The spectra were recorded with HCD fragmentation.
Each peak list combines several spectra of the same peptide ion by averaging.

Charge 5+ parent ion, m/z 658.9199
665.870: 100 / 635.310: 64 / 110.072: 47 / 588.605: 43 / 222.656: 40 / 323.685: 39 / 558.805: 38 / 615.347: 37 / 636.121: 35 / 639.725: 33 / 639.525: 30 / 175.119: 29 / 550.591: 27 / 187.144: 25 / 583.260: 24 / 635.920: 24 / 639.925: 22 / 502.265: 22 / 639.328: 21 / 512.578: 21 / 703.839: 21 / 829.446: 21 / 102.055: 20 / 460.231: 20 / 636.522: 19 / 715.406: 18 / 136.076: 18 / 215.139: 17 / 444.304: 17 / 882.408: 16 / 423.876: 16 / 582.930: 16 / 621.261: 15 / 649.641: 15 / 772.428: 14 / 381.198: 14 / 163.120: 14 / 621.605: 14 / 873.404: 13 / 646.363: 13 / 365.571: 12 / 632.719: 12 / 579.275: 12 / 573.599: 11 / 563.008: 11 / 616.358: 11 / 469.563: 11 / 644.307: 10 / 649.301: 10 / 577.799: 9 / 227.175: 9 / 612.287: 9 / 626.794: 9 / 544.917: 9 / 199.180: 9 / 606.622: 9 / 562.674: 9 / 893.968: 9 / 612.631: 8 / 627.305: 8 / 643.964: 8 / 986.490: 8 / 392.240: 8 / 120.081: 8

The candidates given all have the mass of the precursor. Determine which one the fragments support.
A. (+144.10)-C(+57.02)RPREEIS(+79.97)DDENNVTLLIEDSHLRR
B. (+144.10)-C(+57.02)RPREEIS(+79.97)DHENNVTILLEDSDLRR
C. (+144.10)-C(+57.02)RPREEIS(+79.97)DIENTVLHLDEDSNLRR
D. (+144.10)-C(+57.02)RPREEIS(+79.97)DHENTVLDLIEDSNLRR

Chosen: B ((+144.10)-C(+57.02)RPREEIS(+79.97)DHENNVTILLEDSDLRR).

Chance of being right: 99%
Assigned peaks:
665.87  y11 2+
635.31  b9-H3PO4 2+
110.07  immonium H
222.66  y3 2+
323.69  y5 2+
558.81  y9 2+
615.35  y10 2+
639.73  p-H3PO4 5+ 2nd isotope
639.53  p-H3PO4 5+ isotope
175.12  y1
187.14  int(TI-CO)
639.93  p-H3PO4 5+ 3rd isotope
502.27  y8 2+
639.33  p-H3PO4 5+
703.84  b10-H3PO4 2+
829.45  y14 2+
102.06  immonium E
715.41  y12 2+
215.14  int(TI)
444.30  y3
882.41  b20 3+
621.26  b13 3+
772.43  y13 2+
381.20  y6 2+
621.61  b13 3+ isotope
873.40  y7-NH3
646.36  y5
577.80  b8-H3PO4 2+
227.18  int(IL)
199.18  int(IL-CO)
893.97  y15 2+
986.49  y8-NH3